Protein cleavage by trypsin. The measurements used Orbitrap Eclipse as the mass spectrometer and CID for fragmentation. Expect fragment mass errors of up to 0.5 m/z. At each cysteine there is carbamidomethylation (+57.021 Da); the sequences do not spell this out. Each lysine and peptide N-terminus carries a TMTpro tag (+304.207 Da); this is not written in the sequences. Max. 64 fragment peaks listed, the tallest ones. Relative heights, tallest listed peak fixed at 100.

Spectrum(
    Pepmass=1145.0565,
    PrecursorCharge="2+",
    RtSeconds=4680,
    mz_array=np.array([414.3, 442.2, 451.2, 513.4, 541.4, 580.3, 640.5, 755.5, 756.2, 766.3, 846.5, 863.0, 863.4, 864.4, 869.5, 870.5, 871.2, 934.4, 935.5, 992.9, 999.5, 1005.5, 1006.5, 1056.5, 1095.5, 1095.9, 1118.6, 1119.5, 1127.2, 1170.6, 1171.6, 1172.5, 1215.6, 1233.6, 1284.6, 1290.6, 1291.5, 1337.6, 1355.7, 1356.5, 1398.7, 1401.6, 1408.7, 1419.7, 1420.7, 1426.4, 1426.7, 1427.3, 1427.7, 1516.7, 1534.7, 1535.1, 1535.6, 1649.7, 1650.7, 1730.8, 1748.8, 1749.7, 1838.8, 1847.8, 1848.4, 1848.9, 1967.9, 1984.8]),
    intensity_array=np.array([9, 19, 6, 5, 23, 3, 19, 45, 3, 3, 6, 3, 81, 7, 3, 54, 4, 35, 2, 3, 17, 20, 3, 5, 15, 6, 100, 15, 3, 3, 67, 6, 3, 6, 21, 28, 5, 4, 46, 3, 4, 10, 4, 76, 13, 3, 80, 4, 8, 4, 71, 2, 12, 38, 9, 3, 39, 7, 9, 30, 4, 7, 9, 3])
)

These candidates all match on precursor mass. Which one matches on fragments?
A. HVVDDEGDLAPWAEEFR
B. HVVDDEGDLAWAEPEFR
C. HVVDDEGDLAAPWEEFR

HVVDDEGDLAAPWEEFR (C). Series b and y, matched ions: 24 for A, 24 for B and 27 for C.

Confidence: very high
Annotated peaks: y9 (1118.6); y6 (863.4); b11 (1426.7); y12 (1419.7); y13 (1534.7); b8 (1171.6); b5 (870.5); b10 (1355.7); b4 (755.5); y15 (1748.8); y14 (1649.7); y7 (934.4); y16 (1847.8); y11 (1290.6); b2 (541.4); b9 (1284.6); y8 (1005.5); b3 (640.5); b1 (442.2); b6 (999.5); y9 13C (1119.5); y12 13C (1420.7); y12-H2O (1401.6); b15 (1967.9); y14 13C (1650.7); b14 (1838.8); a1 (414.3); y15 13C (1749.7); y6 13C (864.4); y10 (1233.6); y3 (451.2); b8 13C (1172.5); b7 (1056.5); y11 13C (1291.5); a2 (513.4); y13-H2O (1516.7); b11-H2O (1408.7); b10-H2O (1337.6); a11 (1398.7); y8 13C (1006.5); y15-H2O (1730.8); y5 (766.3); y10-H2O (1215.6); b10 13C (1356.5); y4 (580.3); y7 13C (935.5)